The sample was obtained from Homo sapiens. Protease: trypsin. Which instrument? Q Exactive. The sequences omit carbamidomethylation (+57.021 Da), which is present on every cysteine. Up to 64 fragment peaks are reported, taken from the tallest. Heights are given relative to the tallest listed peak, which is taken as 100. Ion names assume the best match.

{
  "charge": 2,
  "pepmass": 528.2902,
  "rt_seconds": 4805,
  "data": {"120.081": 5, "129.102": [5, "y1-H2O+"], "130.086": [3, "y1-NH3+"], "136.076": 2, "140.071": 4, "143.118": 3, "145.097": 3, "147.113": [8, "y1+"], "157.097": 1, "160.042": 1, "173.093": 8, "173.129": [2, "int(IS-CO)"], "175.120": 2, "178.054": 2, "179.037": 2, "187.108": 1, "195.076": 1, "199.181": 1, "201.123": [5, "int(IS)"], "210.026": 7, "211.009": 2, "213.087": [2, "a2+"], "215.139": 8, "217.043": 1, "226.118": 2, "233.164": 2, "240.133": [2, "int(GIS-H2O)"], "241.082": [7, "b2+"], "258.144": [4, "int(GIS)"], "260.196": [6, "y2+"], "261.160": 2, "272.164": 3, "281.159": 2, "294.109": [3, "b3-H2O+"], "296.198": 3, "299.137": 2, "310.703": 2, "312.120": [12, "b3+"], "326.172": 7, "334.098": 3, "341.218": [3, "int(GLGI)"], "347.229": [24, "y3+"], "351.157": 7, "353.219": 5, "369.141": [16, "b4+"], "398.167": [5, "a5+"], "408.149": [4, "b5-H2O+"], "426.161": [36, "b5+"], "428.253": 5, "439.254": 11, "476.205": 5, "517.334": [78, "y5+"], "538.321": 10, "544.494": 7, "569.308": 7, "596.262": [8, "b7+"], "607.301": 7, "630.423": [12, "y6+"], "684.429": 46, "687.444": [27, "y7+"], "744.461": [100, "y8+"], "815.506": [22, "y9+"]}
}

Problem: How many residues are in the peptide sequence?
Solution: It has 11 residues.

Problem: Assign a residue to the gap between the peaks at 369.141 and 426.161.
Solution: Peak-to-peak difference 57.020; matches glycine (G), residue mass 57.021.

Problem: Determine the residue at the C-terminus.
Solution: The residue is lysine (K).

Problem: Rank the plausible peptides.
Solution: (pyro)-QEAGGLGISIK (confidence 99%)

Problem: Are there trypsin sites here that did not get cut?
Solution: No.

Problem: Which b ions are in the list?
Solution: b2, b3, b4, b5 and b7.

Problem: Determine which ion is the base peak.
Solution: The signal at m/z 744.461 is annotated y8+: the last 8 residues (GGLGISIK), charge 1+.